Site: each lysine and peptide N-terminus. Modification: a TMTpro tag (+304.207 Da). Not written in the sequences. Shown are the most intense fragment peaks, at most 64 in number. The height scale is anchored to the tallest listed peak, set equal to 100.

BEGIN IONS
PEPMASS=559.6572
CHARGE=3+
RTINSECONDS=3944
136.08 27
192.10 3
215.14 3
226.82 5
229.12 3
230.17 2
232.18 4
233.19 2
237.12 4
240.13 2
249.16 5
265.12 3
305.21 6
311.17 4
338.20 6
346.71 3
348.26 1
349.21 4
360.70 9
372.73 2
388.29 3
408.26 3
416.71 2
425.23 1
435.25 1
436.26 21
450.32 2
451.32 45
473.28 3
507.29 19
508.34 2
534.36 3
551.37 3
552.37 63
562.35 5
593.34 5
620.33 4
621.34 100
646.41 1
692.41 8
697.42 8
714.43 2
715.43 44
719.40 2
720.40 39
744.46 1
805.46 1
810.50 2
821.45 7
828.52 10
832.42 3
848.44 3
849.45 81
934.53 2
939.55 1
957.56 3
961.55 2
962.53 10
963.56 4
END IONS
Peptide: MANVEIYTK (99%)
PTMs: only the fixed ones | Chemical formula: C63[13C]14H127N13[15N]4O21S | Theoretical neutral mass: 1675.9464 Da | Precursor mass error: +2.0 ppm | Bond coverage: 8 of 8 | Residues whose order the peaks leave open: none
Identified fragments:
m/z 451.32: y1
m/z 552.37: y2
m/z 715.43: y3
m/z 828.52: y4
m/z 957.56: y5
m/z 436.26: b1
m/z 507.29: b2
m/z 621.34: b3
m/z 720.40: b4
m/z 849.45: b5
m/z 962.53: b6
m/z 534.36: y2-H2O
m/z 697.42: y3-H2O
m/z 349.21: y3-H2O^2+
m/z 810.50: y4-H2O
m/z 939.55: y5-H2O
m/z 832.42: b5-NH3
m/z 408.26: a1
m/z 593.34: a3
m/z 692.41: a4
m/z 821.45: a5
m/z 934.53: a6
m/z 229.12: internal VE
m/z 237.12: internal YT-CO
m/z 265.12: internal YT
m/z 136.08: Imm-Y
m/z 305.21: tag ion

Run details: The protease here was trypsin. MS/MS acquired on Orbitrap Fusion Lumos.